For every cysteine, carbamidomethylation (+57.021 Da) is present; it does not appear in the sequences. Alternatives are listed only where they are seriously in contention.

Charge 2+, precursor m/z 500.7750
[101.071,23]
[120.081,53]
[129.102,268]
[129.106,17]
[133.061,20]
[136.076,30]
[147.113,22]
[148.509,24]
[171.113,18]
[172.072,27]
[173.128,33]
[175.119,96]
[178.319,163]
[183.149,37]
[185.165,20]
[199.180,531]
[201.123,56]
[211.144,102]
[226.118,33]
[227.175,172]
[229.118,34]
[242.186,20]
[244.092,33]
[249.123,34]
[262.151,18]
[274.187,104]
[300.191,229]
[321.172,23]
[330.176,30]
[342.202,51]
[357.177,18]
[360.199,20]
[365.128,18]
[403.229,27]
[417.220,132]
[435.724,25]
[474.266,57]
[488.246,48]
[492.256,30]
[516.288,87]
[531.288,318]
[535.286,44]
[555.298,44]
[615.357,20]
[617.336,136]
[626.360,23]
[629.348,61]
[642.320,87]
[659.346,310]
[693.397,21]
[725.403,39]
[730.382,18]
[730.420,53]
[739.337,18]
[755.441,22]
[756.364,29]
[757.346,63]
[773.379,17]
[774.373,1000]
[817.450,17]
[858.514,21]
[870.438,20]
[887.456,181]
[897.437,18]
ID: LLDQGAEVR [75%]; or LIDQGAEVR [25%]
The sequence fits with Ile and with Leu.
Annotated peaks (top candidate): 175.12 = y1; 274.19 = y2; 403.23 = y3; 474.27 = y4; 531.29 = y5; 659.35 = y6; 330.18 = y6 2+; 774.37 = y7; 887.46 = y8; 227.18 = b2; 342.20 = b3; 642.32 = y6-NH3; 321.17 = y6-H2O 2+; 756.36 = y7-H2O; 757.35 = y7-NH3; 870.44 = y8-NH3; 199.18 = a2; 492.26 = precursor-NH3 2+; 201.12 = int(LD-CO); 229.12 = int(LD); 244.09 = int(DQ); 357.18 = int(LDQ); 101.07 = Imm-Q

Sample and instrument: Experimental condition: organism: Homo sapiens; method: Orbitrap Fusion Lumos, trypsin digest, EThcD. enzyme=trypsin. Fragmented using HCD.